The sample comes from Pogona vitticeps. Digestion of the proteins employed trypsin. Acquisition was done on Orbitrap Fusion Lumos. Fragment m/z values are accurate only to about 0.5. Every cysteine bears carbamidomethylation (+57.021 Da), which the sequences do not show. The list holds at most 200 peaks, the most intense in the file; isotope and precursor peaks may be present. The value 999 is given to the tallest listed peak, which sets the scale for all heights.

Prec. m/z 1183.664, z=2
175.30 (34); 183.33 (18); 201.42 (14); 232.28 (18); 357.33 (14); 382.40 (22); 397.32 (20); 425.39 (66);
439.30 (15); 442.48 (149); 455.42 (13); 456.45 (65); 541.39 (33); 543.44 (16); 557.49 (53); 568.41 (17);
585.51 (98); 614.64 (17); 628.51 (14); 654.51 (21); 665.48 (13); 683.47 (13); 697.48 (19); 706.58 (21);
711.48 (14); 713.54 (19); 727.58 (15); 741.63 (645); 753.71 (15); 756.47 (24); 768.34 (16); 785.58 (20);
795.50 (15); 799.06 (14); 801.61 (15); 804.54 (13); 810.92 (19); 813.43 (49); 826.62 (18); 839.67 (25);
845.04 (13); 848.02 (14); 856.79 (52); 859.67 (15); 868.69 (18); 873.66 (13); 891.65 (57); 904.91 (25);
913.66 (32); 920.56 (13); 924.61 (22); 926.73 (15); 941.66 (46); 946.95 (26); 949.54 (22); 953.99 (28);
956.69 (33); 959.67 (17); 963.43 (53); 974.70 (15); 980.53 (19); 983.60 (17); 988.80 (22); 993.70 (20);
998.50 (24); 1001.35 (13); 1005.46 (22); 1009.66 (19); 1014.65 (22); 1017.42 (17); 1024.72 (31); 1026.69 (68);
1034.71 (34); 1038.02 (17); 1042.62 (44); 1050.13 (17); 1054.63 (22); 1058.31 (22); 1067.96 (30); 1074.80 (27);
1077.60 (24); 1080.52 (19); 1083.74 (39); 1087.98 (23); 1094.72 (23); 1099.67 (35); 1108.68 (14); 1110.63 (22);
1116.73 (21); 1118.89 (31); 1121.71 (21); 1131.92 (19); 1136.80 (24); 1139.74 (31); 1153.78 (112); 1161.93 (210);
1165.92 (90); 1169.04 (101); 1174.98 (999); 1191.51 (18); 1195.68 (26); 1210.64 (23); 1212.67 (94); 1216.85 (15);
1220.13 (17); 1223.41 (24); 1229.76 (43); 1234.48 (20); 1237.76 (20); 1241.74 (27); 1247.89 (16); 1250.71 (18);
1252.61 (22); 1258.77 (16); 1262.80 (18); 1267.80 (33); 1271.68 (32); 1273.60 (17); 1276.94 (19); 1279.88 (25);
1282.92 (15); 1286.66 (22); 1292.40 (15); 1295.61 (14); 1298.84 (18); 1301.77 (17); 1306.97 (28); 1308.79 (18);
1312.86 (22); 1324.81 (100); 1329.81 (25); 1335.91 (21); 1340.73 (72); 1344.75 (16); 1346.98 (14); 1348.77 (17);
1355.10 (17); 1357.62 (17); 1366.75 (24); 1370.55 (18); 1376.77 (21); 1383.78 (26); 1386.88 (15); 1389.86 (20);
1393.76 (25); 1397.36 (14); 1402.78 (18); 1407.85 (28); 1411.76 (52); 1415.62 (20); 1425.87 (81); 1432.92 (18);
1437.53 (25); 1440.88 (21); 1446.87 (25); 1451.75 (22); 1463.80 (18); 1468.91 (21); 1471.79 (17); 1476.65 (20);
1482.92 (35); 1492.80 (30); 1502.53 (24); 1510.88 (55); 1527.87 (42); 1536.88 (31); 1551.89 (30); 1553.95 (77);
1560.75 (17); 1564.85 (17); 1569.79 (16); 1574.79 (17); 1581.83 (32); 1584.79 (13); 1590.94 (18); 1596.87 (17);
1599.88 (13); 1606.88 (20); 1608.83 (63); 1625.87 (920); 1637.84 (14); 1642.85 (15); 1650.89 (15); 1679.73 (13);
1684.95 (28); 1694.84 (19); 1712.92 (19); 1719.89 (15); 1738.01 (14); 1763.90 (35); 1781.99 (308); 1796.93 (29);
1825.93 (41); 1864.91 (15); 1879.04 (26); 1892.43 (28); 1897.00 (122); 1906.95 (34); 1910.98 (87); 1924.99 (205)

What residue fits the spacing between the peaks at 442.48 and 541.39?
The distance between the peaks is 98.91, which fits the residue mass of valine (V), 99.07.

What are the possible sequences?
ISVREPMQTGIKAVDSLVPIGR (prob. 0.99)

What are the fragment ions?
442.48	y4
456.45	b4
541.39	y5
585.51	b5
741.63	y7
813.43	b7
924.61	b8-NH3
941.66	b8
1014.65	a9
1026.69	y10
1042.62	b9
1099.67	b10
1136.80	y11-H2O
1174.98	prec-H2O++
1195.68	b11-NH3
1212.67	b11
1267.80	y12
1324.81	y13
1340.73	b12
1383.78	a13
1393.76	b13-H2O
1407.85	y14-H2O
1411.76	b13
1425.87	y14
1482.92	a14
1492.80	b14-H2O
1510.88	b14
1536.88	y15-NH3
1553.95	y15
1608.83	b15-NH3
1625.87	b15
1781.99	y17
1825.93	b17
1897.00	a18
1910.98	y18
1924.99	b18

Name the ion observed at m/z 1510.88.
The peak at m/z 1510.88 comes from b14, that is, the first 14 residues (ISVREPMQTGIKAV), charge 1+.

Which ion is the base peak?
Ion: prec-H2O++. m/z: 1174.98. Corresponds to the whole peptide after loss of water.

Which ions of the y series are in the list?
y4, y5, y7, y10, y12, y13, y14, y15, y17 and y18.

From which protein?
ATP synthase subunit alpha (ATP5F1A, A0ABM5FUJ3), residues 183 to 204.